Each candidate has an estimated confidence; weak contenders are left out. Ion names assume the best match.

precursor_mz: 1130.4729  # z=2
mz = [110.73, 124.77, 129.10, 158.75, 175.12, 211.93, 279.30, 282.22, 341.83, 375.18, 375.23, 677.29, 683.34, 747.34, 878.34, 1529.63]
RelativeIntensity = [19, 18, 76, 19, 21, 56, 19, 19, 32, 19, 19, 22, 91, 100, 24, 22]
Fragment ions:
175.12	y1
747.34	y6
878.34	b7
Candidate sequences:
1. KMDENMEFLEMDPEM(+15.99)AQR, probability 60%
Measured neutral mass: 2258.931 Da

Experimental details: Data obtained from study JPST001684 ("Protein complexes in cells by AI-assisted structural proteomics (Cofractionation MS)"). The material is from Bacillus subtilis subsp. subtilis str. 168. Peptides were produced with trypsin as the protease. Mass spectrometer: Q Exactive.